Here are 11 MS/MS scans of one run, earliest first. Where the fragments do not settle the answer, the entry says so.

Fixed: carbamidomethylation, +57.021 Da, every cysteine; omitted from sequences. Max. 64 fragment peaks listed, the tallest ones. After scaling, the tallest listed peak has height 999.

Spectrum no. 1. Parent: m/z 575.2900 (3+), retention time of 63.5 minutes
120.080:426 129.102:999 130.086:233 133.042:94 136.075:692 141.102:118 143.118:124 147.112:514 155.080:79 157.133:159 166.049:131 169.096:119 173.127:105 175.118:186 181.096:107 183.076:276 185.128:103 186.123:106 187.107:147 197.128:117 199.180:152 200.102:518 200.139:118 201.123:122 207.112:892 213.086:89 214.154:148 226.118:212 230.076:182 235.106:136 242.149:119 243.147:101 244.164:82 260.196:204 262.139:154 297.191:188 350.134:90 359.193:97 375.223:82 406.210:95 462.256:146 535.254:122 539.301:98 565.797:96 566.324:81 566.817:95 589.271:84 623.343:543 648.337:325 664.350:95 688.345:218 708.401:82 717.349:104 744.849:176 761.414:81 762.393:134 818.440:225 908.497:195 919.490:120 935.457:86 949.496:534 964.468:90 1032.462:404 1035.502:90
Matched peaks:
y1+ +K 147.112
y2+ +D 262.139
y3+ +L 375.223
y4+ +S 462.256
y8+ 949.496
y9++ +K 539.301
y11++ +PA 623.343
y13++ +YD 762.393
b2+ +AQ 200.102
y1-H2O+ 129.102
y1-NH3+ 130.086
b2-NH3+ 183.076
int(PAK) 297.191
immonium Y 136.075
Candidate peptides: {"AQYDPAKPNYISLDK as its M+1 isotope": "90%"}
Molecular formula: C78H119N19O25
Monoisotopic mass: 1721.8625 Da
Order not shown by the fragments: A1-Q2, Y3-D4, P5-A6, P8-I11

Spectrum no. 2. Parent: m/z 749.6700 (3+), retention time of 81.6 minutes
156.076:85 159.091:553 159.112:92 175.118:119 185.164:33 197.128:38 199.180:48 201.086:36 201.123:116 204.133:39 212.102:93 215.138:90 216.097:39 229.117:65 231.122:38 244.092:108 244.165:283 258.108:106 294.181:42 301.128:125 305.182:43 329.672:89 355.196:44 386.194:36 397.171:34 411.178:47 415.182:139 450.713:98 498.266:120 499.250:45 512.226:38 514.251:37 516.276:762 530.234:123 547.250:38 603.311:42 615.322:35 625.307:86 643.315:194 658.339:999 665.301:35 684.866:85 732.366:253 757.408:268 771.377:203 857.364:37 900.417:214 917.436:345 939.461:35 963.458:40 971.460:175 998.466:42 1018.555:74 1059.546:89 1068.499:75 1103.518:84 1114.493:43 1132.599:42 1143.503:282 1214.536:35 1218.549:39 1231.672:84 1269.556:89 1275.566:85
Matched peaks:
y2+ +PK 244.165
y6+ 658.339
y6++ 329.672
y7+ +V 757.408
y8+ +C 917.436
y9+ +W 1103.518
y10+ +D 1218.549
y11+ +G 1275.566
b2+ +HY 301.128
b4+ +QT 530.234
b5+ +I 643.315
b6+ +Q 771.377
b6++ 386.194
b7+ +E 900.417
b7++ 450.713
b8+ +A 971.460
b10+ +GD 1143.503
b11++ +W 665.301
y3-H2O+ 355.196
y4-NH3++ 229.117
b3-H2O+ 411.178
b4-H2O+ 512.226
b5-H2O+ 625.307
a5+ 615.322
int(VP) 197.128
int(EA) 201.086
int(TI) 215.138
int(AGD) 244.092
int(QE) 258.108
int(PSTE) 415.182
immonium W 159.091
Candidate peptides: {"HYQTIQEAGDWCVPSTEPK as its M+1 isotope": "90%"}
Molecular formula: C98H144N26O33S
Monoisotopic mass: 2245.0110 Da
Order not shown by the fragments: H1-Y2, Q3-T4, P14-E17, P18-K19

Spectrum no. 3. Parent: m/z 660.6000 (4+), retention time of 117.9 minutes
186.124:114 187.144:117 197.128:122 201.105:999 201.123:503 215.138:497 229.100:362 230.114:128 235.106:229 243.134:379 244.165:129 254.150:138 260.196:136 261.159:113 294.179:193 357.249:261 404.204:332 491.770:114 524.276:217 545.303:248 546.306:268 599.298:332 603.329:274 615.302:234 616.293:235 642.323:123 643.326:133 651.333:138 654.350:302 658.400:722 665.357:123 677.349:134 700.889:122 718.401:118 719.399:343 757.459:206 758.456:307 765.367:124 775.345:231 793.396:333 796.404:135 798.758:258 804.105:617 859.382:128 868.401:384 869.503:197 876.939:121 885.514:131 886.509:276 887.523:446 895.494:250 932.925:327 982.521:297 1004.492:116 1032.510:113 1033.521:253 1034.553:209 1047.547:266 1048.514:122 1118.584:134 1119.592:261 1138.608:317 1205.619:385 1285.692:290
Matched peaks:
y5+ 654.350
y7+ +LQ 895.494
y8+ +S 982.521
y8++ 491.770
y10+ +GV 1138.608
y11+ +F 1285.692
b2+ +PM 229.100
b8+ 886.509
b20++ 1118.584
a2+ 201.105
int(PPRPPL) 658.400
Candidate peptides: {"PMPPRPPLPN[+0.9840]QQFGVSLQHLQEK": "30%", "PMPPRPPLPNQQFGVSLQHLQEK as its M+1 isotope": "25%", "PMPPRPPLPNQQ[+0.9840]FGVSLQHLQEK": "15%", "PMPPRPPLPNQ[+0.9840]QFGVSLQHLQEK": "15%"}

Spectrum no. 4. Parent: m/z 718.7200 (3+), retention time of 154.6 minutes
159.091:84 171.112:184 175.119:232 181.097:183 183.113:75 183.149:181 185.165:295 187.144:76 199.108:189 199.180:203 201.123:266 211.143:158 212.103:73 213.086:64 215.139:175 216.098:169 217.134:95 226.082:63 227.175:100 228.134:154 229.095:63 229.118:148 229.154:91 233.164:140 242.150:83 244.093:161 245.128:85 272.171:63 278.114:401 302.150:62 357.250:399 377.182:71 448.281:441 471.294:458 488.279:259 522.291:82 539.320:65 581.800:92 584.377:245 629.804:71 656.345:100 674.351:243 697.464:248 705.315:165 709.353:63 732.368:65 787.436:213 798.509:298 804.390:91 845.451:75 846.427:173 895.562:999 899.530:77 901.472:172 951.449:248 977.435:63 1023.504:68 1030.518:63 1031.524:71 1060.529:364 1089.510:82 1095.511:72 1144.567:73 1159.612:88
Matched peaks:
y3+ +PIK 357.250
y4+ +N 471.294
y5+ +L 584.377
y6+ +L 697.464
y7+ +T 798.509
y8+ +P 895.562
y8++ 448.281
b2+ +FP 245.128
b6+ 674.351
b7+ +I 787.436
b8+ +N 901.472
b9+ +E 1030.518
b10+ +N 1144.567
b6-H2O+ 656.345
a2+ 217.134
int(PTLLN) 539.320
b9+ isotope 1031.524
Candidate peptides: {"FPTLTNINENN[+0.9840]PTLLNPIK": "75%", "FPTLTNINEN[+0.9840]NPTLLNPIK": "15%", "FPTLTNINENNPTLLNPIK as its M+1 isotope": "10%"}

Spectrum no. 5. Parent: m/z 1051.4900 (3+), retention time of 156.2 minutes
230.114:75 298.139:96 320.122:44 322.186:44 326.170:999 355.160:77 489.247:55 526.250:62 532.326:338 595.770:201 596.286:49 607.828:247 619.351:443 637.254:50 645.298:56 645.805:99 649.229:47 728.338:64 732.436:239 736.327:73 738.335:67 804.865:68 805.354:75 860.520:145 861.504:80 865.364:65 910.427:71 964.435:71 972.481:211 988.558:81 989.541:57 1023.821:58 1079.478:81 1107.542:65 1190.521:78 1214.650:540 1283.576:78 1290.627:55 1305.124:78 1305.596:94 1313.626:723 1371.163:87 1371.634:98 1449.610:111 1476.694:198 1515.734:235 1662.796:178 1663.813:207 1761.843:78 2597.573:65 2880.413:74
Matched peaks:
y2+ +FR 322.186
y4+ +PI 532.326
y5+ +S 619.351
y6+ +L 732.436
y8+ +QQ 988.558
y10+ +PE 1214.650
y10++ 607.828
y13+ +GDE 1515.734
y14+ +F 1662.796
y19++ 1107.542
y23++ 1313.626
b3+ +AEP 298.139
b5+ +LD 526.250
y23-NH3++ 1305.124
b14-H2O++ 736.327
int(FGD) 320.122
int(PLD) 326.170
int(PEQ) 355.160
int(PEADSH) 637.254
y14+ isotope 1663.813
Candidate peptides: {"AEPLDPEADSHVEVFGDEPEQQLSPIFR as its M+1 isotope": "90%"}
Molecular formula: C139H207N35O49
Monoisotopic mass: 3150.4782 Da
Order not shown by the fragments: A1-P3, L4-D5, P6-D9, S10-V14, G16-E18, P19-E20, P25-I26, F27-R28

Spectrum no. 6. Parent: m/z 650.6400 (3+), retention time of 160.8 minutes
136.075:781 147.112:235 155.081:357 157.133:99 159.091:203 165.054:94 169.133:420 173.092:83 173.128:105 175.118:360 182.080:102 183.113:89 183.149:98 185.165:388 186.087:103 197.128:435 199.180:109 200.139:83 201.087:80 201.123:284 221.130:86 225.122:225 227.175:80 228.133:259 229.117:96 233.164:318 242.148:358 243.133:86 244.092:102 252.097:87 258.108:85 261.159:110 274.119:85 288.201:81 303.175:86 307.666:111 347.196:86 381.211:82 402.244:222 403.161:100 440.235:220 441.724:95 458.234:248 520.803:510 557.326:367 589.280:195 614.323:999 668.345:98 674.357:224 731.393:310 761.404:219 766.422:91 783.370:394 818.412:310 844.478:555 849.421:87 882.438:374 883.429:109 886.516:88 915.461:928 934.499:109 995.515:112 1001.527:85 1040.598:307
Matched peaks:
y1+ +R 175.118
y2+ +I 288.201
y3+ +N 402.244
y5+ +PD 614.323
y5++ 307.666
y7+ +GF 818.412
y8+ +P 915.461
y8++ 458.234
b3+ +GGA 186.087
int(GAD) 244.092
Candidate peptides: {"GGADLFVEN[+0.9840]MPGFPDNIR": "85%"}
Molecular formula: C86H128N22O28S
Monoisotopic mass: 1948.8989 Da
Order not shown by the fragments: G1-A3, D4-M10, G12-F13, P14-D15

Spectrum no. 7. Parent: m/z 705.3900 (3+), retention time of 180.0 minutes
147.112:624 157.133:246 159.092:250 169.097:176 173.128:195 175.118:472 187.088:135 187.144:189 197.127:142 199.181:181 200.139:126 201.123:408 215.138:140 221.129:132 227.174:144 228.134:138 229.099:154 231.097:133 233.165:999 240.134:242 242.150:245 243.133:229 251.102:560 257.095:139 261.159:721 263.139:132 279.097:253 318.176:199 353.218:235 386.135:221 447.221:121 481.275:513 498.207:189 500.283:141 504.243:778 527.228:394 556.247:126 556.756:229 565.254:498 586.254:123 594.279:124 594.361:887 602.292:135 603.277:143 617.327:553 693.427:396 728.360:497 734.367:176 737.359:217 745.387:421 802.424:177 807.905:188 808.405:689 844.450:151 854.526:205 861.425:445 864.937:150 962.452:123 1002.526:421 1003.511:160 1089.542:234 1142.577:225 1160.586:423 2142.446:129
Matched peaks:
y1+ +K 147.112
y3+ +NG 318.176
y4+ +E 447.221
y5+ +G 504.243
y6+ +L 617.327
y7+ +Q 745.387
y8+ +V 844.450
y10+ +GT 1002.526
y11+ +S 1089.542
y12+ +A 1160.586
b2+ +IF 261.159
b5+ +PAA 500.283
b8+ +LQL 854.526
y7-NH3+ 728.360
y12-H2O+ 1142.577
a2+ 233.165
int(PAA) 240.134
int(PAAL) 353.218
int(PAALQ) 481.275
int(PAALQL) 594.361
Candidate peptides: {"IFPAALQLVASGTVQLGENGK as its M+1 isotope": "75%", "IFPAALQ[+0.9840]LVASGTVQLGENGK": "10%"}
The extra dalton could be deamidation or an isotope peak.

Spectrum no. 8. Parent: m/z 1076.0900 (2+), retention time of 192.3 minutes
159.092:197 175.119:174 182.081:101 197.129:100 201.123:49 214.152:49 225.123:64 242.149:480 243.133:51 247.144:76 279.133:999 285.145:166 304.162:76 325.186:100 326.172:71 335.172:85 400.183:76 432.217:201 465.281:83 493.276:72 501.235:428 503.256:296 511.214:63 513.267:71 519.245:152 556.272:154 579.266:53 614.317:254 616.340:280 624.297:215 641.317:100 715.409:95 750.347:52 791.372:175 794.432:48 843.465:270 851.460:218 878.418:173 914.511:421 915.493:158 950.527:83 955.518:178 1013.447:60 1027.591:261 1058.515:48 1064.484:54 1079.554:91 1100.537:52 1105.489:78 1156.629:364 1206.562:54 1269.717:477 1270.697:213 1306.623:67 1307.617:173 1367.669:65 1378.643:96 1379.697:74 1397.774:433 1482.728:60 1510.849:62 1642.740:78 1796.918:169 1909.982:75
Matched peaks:
y1+ +R 175.119
y2+ +E 304.162
y3+ +Q 432.217
y4+ +A 503.256
y5+ +L 616.340
y6+ +V 715.409
y7+ +Q 843.465
y8+ +A 914.511
y9+ +L 1027.591
y10+ +E 1156.629
y11+ +L 1269.717
y12+ +Q 1397.774
y13+ +L 1510.849
y17++ 955.518
b2+ +LQ 242.149
b6+ 641.317
b2-NH3+ 225.123
b6-NH3+ 624.297
a2+ 214.152
int(LE) 243.133
int(LN[+0.9840]GN) 400.183
Candidate peptides: {"LQLN[+0.9840]GNLQLELAQVLAQER": "95%", "LQLNGN[+0.9840]LQLELAQVLAQER": "5%"}
The peaks do not settle the modification site.
Molecular formula: C93H159N27O31
Monoisotopic mass: 2150.1695 Da
Order not shown by the fragments: L1-Q2, L3-N6

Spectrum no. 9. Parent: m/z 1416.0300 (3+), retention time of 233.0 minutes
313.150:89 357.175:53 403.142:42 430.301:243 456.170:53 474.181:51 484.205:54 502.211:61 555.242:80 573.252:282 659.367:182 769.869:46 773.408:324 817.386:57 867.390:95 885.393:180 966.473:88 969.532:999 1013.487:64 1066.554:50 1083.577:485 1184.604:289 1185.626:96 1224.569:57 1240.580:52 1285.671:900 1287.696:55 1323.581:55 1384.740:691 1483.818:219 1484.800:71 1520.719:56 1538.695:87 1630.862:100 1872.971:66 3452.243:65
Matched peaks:
y4+ 430.301
y6+ +ND 659.367
y7+ +N 773.408
y9+ +PV 969.532
y10+ +N 1083.577
y11+ +T 1184.604
y12+ +T 1285.671
y13+ +V 1384.740
y14+ +V 1483.818
y15+ +F 1630.862
y18+ +GGQ 1872.971
b5+ 502.211
b6+ +A 573.252
b9+ +PNT 885.393
b15+ 1538.695
y10-NH3+ 1066.554
b5-H2O+ 484.205
b6-H2O+ 555.242
b9-H2O+ 867.390
b15-H2O+ 1520.719
int(PNT) 313.150
int(TDAD) 403.142
Candidate peptides: {"VTDADAPNTPAWEAVYTILNDDGGQFVVTTNPVNNDGILK as its M+1 isotope": "85%"}
Molecular formula: C187H286N48O65
Monoisotopic mass: 4244.0550 Da
Order not shown by the fragments: V1-D5, P7-T9, P10-V15, Y16-D22, G23-Q25, P32-V33, N35-D36, G37-K40

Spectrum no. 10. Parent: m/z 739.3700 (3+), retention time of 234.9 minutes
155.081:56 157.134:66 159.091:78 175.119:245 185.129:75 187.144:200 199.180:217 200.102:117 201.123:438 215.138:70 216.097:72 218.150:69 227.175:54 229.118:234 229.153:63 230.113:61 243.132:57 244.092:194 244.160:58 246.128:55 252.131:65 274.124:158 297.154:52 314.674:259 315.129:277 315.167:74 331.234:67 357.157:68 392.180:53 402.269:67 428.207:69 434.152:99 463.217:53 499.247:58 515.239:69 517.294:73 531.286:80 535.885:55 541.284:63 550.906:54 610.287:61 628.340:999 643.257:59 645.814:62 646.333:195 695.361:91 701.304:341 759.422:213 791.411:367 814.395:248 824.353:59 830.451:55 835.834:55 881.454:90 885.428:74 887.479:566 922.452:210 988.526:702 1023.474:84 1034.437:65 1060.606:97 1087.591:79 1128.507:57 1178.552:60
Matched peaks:
y2+ +AK 218.150
y3+ +L 331.234
y4+ +A 402.269
y5+ +D 517.294
y6+ +E 646.333
y7+ +L 759.422
y8+ +A 830.451
y9+ +G 887.479
y10+ +T 988.526
y11+ +V 1087.591
b2+ +LC 274.124
b3+ +C 434.152
b6+ +PVA 701.304
b7+ +L 814.395
b8+ +A 885.428
b10+ +QD 1128.507
y2-NH3+ 201.123
y6-H2O+ 628.340
y6-H2O++ 314.674
a2+ 246.128
int(AL-CO) 157.134
int(AL) 185.129
int(AQ) 200.102
int(LE-CO) 215.138
int(QD-CO) 216.097
int(TGA) 230.113
int(LE) 243.132
int(QD) 244.092
int(AQD) 315.129
int(CPV) 357.157
Candidate peptides: {"LCCPVALAQDVTGALEDALAK as its M+1 isotope": "45%", "LCCPVALAQ[+0.9840]DVTGALEDALAK": "45%"}
The extra dalton could be deamidation or an isotope peak.

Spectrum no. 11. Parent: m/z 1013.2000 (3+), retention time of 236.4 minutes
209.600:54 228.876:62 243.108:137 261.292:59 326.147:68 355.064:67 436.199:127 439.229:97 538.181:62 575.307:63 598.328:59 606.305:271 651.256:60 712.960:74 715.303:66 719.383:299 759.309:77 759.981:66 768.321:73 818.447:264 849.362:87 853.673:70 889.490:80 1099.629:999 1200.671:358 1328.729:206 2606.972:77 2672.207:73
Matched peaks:
y3+ +TCR 436.199
y5+ +GL 606.305
y6+ +I 719.383
y7+ +V 818.447
y8+ +A 889.490
y10+ +PI 1099.629
y11+ +T 1200.671
y12+ +Q 1328.729
b2+ +NQ 243.108
b3-H2O+ 326.147
b4-H2O+ 439.229
Candidate peptides: {"NQTLLYNLFDISQSAQTPIAVIGLTCR as its M+1 isotope": "85%"}
Molecular formula: C134H218N36O42S
Monoisotopic mass: 3035.5750 Da
Order not shown by the fragments: N1-Q2, T3-A15, P18-I19, G23-L24, T25-R27

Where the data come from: Organism(s): Homo sapiens. Conditions of this sample: material: cultured cells; medium: RPMI 1640 with 10% fetal calf serum. The protein sample was treated with trypsin for digestion. Note that fragmentation was by HCD.